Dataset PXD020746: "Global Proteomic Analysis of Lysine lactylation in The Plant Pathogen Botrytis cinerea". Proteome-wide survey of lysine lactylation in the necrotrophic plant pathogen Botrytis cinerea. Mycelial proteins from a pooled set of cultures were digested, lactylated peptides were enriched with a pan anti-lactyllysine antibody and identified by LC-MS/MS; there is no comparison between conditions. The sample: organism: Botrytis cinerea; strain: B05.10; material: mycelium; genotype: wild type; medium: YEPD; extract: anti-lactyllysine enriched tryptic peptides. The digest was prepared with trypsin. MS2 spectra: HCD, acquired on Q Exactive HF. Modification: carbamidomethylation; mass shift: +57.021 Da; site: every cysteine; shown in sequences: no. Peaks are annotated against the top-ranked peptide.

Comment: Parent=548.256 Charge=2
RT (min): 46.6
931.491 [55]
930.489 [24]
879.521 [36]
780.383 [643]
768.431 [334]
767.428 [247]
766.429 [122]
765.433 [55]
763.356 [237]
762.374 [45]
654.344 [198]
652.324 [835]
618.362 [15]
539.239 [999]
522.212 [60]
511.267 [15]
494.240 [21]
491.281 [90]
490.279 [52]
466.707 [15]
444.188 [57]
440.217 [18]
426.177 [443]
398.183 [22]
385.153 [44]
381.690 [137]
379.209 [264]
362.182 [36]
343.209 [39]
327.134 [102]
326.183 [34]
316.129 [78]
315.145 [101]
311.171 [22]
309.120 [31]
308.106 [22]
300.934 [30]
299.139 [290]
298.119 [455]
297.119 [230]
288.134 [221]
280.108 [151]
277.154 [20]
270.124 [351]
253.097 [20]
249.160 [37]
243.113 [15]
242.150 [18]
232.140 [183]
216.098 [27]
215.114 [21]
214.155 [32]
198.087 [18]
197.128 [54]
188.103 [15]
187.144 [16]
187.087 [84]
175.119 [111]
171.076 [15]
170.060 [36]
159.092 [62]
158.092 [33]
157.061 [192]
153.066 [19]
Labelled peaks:
175.119 y1 +R
232.140 y2 +G
379.209 y3 +F
539.239 y4 +C
270.124 y4^2
652.324 y5 +I
780.383 y6 +Q
316.129 b2 +EW
444.188 b3 +Q
158.092 y1-NH3
215.114 y2-NH3
362.182 y3-NH3
522.212 y4-NH3
763.356 y6-NH3
298.119 b2-H2O
426.177 b3-H2O
288.134 a2
214.155 internal QI-CO
242.150 internal QI
308.106 internal CF
315.145 internal WQ
159.092 immonium W
Proposed sequence: EWQICFGR
Estimated confidence: very strong
Alternatives: none in contention
Molecular formula: C49H70N14O13S
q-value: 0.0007
Neutral mass: 1094.497 Da
Stretches of unproven order: E1-W2
Likely interfering peptide: YYLYFPAR, 2+, precursor 546.78. Ions: b2 327.134, y3 343.209, b3 440.217, y4 490.279, y6 766.429